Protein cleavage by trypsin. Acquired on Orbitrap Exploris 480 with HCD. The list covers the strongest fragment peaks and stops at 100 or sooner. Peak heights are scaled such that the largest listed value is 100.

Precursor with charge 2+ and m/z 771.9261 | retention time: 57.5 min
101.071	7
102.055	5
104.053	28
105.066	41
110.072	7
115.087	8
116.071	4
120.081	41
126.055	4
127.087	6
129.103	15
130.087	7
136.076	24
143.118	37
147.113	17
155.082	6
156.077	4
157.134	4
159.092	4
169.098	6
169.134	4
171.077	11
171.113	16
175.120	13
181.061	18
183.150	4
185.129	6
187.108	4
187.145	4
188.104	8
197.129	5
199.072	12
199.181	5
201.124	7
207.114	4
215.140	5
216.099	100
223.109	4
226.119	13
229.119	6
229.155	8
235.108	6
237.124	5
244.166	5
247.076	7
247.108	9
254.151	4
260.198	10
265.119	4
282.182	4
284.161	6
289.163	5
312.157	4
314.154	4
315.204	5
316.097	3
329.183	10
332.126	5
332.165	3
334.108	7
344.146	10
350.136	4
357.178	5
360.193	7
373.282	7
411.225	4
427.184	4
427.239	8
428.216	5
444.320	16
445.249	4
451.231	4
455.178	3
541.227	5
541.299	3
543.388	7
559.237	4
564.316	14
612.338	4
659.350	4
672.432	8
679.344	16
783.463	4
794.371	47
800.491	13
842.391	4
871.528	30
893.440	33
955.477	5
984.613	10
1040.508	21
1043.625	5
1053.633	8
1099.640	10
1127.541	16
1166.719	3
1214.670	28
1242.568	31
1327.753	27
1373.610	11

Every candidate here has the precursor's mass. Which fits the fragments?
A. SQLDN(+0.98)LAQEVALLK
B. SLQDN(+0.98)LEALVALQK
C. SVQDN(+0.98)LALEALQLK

Answer: A

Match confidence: 99%
What each peak is:
ion	m/z
imm. Q	101.071
imm. E	102.055
y1-18	129.103
y1-17	130.087
y1	147.113
a2	188.104
b2-17	199.072
b2	216.099
y2	260.198
b3-17	312.157
b3	329.183
int LDN(+0.98)	344.146
int QLD	357.178
y3	373.282
b4-17	427.184
int N(+0.98)LAQ	428.216
y4	444.320
b5-18	541.227
y5	543.388
b5	559.237
y6	672.432
y7-17	783.463
y7	800.491
y8	871.528
y9	984.613
y10	1099.640
y11	1214.670
y12	1327.753